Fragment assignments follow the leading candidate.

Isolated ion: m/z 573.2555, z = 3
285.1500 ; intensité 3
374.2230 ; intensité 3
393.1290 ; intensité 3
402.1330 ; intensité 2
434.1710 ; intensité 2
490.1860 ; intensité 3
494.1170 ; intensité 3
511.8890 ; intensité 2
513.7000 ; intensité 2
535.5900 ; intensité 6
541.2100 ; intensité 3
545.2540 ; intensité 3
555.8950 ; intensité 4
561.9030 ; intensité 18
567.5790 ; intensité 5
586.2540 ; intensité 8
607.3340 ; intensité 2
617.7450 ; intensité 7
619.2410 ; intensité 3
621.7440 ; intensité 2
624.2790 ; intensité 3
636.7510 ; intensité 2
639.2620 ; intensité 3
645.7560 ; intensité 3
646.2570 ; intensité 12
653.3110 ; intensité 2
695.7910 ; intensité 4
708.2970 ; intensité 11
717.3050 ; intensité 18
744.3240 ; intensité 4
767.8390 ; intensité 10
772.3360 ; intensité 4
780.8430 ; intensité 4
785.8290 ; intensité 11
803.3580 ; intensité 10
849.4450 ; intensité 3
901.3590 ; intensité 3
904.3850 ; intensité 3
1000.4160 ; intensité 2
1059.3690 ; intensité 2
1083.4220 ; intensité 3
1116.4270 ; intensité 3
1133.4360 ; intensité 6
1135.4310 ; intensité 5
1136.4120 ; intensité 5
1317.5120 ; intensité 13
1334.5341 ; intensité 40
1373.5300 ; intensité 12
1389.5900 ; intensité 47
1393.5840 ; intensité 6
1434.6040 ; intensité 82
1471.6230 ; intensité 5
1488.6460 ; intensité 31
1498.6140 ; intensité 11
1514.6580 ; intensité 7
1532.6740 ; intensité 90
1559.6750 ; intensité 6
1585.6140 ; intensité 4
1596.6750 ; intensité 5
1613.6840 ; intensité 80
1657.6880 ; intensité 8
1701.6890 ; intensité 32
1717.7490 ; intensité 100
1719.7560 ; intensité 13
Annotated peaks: nothing assigned
Matches: unknown
Neutral mass: 1716.745 Da

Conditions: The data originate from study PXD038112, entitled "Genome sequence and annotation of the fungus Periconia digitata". Sampled organism(s): Periconia digitata. Conditions of this sample: strain: Y3 (CNCM I-4278); material: mycelium. Digestion was done with trypsin. The data come from timsTOF Pro.